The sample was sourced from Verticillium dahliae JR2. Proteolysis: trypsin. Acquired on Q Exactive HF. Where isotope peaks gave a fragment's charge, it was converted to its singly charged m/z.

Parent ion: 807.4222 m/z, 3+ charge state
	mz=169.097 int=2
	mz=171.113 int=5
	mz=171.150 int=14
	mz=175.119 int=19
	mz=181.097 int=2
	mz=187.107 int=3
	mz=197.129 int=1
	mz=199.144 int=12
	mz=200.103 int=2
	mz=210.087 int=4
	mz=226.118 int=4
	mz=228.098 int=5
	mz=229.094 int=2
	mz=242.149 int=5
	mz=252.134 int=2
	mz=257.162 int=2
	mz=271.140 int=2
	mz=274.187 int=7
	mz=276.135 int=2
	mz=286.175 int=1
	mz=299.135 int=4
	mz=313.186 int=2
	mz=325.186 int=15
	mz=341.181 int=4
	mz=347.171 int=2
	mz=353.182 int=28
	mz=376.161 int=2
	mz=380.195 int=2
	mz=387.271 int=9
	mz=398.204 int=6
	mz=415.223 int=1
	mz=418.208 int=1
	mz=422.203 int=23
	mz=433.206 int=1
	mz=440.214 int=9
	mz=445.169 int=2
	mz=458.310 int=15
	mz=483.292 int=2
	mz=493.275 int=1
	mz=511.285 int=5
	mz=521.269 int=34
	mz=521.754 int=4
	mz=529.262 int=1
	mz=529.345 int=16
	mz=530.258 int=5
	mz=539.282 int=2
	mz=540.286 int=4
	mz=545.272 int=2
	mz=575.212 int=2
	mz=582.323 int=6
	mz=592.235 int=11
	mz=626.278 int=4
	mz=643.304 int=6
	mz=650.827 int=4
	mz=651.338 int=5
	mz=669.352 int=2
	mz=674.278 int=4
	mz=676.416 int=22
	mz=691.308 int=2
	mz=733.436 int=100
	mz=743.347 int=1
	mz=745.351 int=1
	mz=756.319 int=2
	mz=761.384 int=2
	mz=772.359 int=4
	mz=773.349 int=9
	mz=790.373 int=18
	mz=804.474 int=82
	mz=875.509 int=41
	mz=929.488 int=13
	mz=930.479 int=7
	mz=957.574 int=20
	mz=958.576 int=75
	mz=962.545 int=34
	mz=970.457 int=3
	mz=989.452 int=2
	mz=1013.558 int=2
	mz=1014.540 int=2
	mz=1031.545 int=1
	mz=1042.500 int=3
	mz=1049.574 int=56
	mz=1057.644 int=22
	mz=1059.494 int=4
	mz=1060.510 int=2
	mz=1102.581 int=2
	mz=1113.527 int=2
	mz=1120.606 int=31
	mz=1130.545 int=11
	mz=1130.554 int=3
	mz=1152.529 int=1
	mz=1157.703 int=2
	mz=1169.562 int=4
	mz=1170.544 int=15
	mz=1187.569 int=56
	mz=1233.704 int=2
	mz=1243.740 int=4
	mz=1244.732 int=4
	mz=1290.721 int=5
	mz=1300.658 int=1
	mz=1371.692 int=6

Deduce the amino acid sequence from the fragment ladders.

The precursor ion (m/z 807.4222, charge 3+) has a neutral mass of 2419.245 Da.

y ions: C-terminus first, starting mass water plus a proton (19.018):
y1 175.119: +156.101 = R
y2 274.187: +99.068 = V
y3 387.271: +113.084 = L/I
y4 458.310: +71.039 = A
y5 529.345: +71.035 = A
y6 676.416: +147.071 = F
y7 733.436: +57.020 = G
y8 804.474: +71.038 = A
y9 875.509: +71.035 = A
y10 962.545: +87.036 = S
y11 1049.574: +87.029 = S
y12 1120.606: +71.032 = A
y13 1233.704: +113.098 = L/I
y14 1290.721: +57.017 = G
Beyond the last y ion, up to the whole peptide (MH+): 1129.53 = a gap, not read here

We read the b series from the N-terminus, starting from a proton (1.007):
b2 199.144: +198.137 = a gap consistent with V + V
b3 286.175: +87.031 = S
b4 415.223: +129.048 = E
b5 529.262: +114.039 = N
b6 643.304: +114.042 = N
b7 790.373: +147.069 = F
b? 1130.545: +340.172 = a gap, not read here
b? 1187.569: +57.024 = G
b? 1300.658: +113.089 = L/I
b? 1371.692: +71.034 = A

Together the steps give [gap 198.137]SENNF[gap 340.172]GLASSAAGFAALVR, with each open stretch written as its mass. L = Leu or Ile.

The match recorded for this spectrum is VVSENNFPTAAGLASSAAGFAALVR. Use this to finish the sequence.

198.137 Da is VV, whose residues add up to 198.137.
340.172 Da is PTAA, whose residues add up to 340.175.
The peptide's calculated mass is 2419.250 Da.

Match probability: 99%
Fragment matches: 175.119 [y1] | 274.187 [y2] | 387.271 [y3] | 458.310 [y4] | 529.345 [y5] | 676.416 [y6] | 733.436 [y7] | 804.474 [y8] | 875.509 [y9] | 962.545 [y10] | 1049.574 [y11] | 1120.606 [y12] | 1233.704 [y13] | 1290.721 [y14] | 199.144 [b2] | 286.175 [b3] | 415.223 [b4] | 529.262 [b5] | 643.304 [b6] | 790.373 [b7] | 1130.545 [b11] | 1187.569 [b12] | 1300.658 [b13] | 1371.692 [b14] | 257.162 [y2-NH3] | 626.278 [b6-NH3] | 772.359 [b7-H2O] | 773.349 [b7-NH3] | 970.457 [b9-H2O] | 1113.527 [b11-NH3] | 1169.562 [b12-H2O] | 1170.544 [b12-NH3] | 171.150 [a2] | 169.097 [internal VS-H2O] | 171.113 [internal GL] | 187.107 [internal VS] | 200.103 [internal AAG] | 229.094 [internal NN] | 242.149 [internal AGL] | 276.135 [internal AGF] | 313.186 [internal AAGL] | 341.181 [internal PTAA] | 347.171 [internal AAGF] | 376.161 [internal NNF] | 398.204 [internal PTAAG] | 445.169 [internal SENN] | 511.285 [internal PTAAGL]